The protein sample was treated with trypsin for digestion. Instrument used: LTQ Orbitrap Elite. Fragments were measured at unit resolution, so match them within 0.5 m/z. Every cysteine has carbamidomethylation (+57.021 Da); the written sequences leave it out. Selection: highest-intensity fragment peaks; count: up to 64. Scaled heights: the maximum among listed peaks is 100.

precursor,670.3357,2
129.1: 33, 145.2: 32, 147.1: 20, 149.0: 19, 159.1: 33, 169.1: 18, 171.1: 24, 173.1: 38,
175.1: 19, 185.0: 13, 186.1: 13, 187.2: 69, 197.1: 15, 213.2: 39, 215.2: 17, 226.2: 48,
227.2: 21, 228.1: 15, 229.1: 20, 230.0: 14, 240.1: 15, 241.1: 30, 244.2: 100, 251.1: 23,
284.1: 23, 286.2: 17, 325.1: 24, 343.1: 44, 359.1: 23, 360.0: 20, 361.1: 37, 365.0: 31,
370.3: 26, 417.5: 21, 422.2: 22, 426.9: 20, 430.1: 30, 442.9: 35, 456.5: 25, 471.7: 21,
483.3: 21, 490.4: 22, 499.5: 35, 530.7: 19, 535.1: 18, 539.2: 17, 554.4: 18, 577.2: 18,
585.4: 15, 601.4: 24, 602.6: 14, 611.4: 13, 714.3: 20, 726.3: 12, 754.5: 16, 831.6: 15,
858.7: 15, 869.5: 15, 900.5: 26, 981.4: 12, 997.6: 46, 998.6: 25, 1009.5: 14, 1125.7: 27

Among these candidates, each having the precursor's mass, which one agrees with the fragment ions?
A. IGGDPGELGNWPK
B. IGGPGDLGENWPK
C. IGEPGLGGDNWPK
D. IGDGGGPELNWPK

A

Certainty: 0.99
Ion assignments: {"129.1": "y1-H2O", "147.1": "y1", "159.1": "imm. W", "171.1": "b2", "226.2": "y2-H2O", "244.2": "y2", "325.1": "b4-H2O", "343.1": "b4", "422.2": "b5-H2O or y7^2", "430.1": "y3", "499.5": "y9^2", "585.4": "y11^2", "601.4": "y5", "714.3": "y6", "900.5": "y8", "997.6": "y9", "998.6": "y9+i"}